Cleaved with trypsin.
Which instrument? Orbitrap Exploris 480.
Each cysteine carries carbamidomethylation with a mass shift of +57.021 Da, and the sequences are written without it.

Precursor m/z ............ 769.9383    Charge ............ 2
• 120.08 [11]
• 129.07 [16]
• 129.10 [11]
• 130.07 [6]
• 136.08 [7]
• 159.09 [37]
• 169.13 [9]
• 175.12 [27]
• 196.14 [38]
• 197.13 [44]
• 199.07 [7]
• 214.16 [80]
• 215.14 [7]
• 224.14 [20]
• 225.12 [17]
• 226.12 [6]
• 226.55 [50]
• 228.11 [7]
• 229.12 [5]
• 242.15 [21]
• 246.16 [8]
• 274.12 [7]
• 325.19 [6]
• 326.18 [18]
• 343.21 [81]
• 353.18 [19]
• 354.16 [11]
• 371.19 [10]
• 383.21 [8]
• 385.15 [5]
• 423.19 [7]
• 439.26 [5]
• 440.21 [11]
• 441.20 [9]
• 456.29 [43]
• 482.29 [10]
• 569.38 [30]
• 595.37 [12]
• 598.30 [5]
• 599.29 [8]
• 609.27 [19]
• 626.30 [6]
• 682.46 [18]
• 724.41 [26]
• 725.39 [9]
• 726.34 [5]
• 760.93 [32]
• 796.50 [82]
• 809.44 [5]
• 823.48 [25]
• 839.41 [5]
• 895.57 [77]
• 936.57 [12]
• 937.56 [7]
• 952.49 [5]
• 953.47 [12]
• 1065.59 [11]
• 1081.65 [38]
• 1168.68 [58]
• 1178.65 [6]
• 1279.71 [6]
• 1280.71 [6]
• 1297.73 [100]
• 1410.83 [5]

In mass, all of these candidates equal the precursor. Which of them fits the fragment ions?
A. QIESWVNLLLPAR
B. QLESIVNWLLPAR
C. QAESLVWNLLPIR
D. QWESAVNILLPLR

Selected: A, QIESWVNLLLPAR. How many b and y ions does each candidate match? 13 for A, 11 for B, 2 for C and 2 for D.

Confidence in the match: 0.99
Fragment matches:
159.09 → immonium W
175.12 → y(1)
214.16 → a(2)
224.14 → b(2)-18
225.12 → b(2)-17
242.15 → b(2)
246.16 → y(2)
274.12 → SW internal
326.18 → y(3)-17
343.21 → y(3)
353.18 → b(3)-18
354.16 → b(3)-17
371.19 → b(3)
439.26 → y(4)-17
440.21 → b(4)-18
441.20 → b(4)-17
456.29 → y(4)
569.38 → y(5)
626.30 → b(5)-18
682.46 → y(6)
726.34 → b(6)-17
760.93 → precursor-18(2+)
796.50 → y(7)
839.41 → b(7)-18
895.57 → y(8)
952.49 → b(8)-18
953.47 → b(8)-17
1081.65 → y(9)
1168.68 → y(10)
1178.65 → b(10)-18
1279.71 → y(11)-18
1280.71 → y(11)-18 iso1
1297.73 → y(11)